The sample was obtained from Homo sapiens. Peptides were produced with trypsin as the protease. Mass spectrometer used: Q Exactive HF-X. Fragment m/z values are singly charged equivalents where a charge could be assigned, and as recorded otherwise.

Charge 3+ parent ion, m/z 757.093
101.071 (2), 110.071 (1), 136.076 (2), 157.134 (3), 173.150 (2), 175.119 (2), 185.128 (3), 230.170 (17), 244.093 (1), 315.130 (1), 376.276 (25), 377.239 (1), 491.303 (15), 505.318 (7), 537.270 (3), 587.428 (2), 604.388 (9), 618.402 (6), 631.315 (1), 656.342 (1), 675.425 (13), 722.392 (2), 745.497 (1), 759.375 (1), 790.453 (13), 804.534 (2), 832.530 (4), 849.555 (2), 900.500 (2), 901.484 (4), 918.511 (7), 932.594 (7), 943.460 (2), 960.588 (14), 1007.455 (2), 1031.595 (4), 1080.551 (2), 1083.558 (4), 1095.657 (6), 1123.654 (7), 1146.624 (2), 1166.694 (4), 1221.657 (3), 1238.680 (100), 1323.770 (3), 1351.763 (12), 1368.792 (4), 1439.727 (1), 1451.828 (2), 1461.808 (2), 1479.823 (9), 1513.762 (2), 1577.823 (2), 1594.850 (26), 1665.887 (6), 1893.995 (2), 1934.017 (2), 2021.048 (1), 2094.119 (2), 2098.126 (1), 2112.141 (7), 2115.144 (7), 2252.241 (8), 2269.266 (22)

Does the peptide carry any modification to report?
Yes, this peptide carries a TMT 6/10/11-plex tag on the N-terminus, a TMT 6/10/11-plex tag on K1 and a TMT 6/10/11-plex tag on K14.

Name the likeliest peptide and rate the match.
1. [TMT6plex]-K[TMT6plex]TGSQYDIQDAIDK[TMT6plex] (99%)

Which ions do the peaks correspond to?
imm(Q) 101.071
imm(Y) 136.076
internal-AI-CO 157.134
internal-AI 185.128
intact tag 230.170
internal-QD 244.093
internal-QDA 315.130
y(1) 376.276
y(2) 491.303
b(1) 587.428
y(3) 604.388
y(4) 675.425
b(3) 745.497
y(5) 790.453
a(4) 804.534
b(4) 832.530
y(6)-H2O 900.500
y(6)-NH3 901.484
y(6) 918.511
a(5) 932.594
b(5) 960.588
y(7) 1031.595
a(6) 1095.657
b(6) 1123.654
y(8) 1146.624
b(7)-NH3 1221.657
b(7) 1238.680
a(8) 1323.770
b(8) 1351.763
a(9) 1451.828
b(9)-H2O 1461.808
b(9) 1479.823
b(10)-NH3 1577.823
b(10) 1594.850
b(11) 1665.887
b(13) 1893.995
precursor 2269.266

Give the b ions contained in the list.
b1, b3, b4, b5, b6, b7, b8, b9, b10, b11 and b13.

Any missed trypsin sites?
No cut occurred after K1, so the count is 1.

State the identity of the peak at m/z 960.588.
m/z 960.588 is b(5): the first 5 residues (KTGSQ), charge 1+.

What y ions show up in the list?
y1, y2, y3, y4, y5, y6, y7 and y8.